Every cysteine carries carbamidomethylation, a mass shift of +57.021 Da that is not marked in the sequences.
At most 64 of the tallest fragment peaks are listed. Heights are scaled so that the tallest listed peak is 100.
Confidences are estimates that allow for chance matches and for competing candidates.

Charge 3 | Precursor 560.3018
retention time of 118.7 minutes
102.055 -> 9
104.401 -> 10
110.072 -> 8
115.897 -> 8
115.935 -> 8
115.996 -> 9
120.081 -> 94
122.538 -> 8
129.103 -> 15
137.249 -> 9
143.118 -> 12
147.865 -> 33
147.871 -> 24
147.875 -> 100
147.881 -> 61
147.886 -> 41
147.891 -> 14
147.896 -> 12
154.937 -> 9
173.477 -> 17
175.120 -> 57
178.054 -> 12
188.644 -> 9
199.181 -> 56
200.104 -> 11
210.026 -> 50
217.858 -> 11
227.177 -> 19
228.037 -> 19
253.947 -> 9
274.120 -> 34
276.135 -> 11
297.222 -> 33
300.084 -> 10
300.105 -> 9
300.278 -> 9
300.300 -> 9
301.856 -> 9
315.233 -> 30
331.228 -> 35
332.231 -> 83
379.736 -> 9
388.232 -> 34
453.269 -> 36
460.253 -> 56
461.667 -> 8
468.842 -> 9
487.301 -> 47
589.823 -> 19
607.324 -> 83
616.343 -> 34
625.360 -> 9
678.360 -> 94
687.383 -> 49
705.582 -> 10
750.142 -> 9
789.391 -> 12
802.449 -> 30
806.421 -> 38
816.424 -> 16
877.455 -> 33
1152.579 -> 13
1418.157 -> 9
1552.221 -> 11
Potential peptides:
- IIGSGVGFAAQAFGIDR, probability 0.99
Molecular formula: C76H119N21O22 | Monoisotopic mass: 1677.8839 Da | Intensity explained: 35% | From protein: Aldehyde:ferredoxin oxidoreductase, tungsten-containing (aor, Q72CV4) | Residues: 393-409 | Stretches of unproven order: G3-V6, G7-A9, G14-D16
Peaks accounted for: y1 (175.12) | y4 (460.25) | y5 (607.32) | y6 (678.36) | y7 (806.42) | y8 (877.46) | y11 (1152.58) | b2 (227.18) | b9 (802.45) | y7-NH3 (789.39) | a2 (199.18) | GFA internal (276.14) | immonium F (120.08)
Probably mixed in: DWGKFDIEAEVVNR (3+, m/z 559.95): y3 (388.23) | y4 (487.30) | y5 (616.34) | y6 (687.38) | y7 (816.42)

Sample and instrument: The biological material was derived from Nitratidesulfovibrio vulgaris str. Hildenborough. Cell pellets freeze-thaw lysed, deoxycholate, DTT/IAA, in-solution trypsin digestion, BSA spike, C18 ziptip desalting; nanoLC C18 120-min gradient, Orbitrap Fusion positive mode, CID MS2 in ion trap, label-free. Experimental condition: strain: Hildenborough DSM 644; material: whole cell pellet; treatment: no sulfamethoxazole; dose: 0 µM; medium: hydrogen, acetate, sulfate; time: day 31, late stationary phase; extract: tryptic digest of crude extract. Proteolysis: trypsin. Data were collected with HCD fragmentation on Orbitrap Fusion.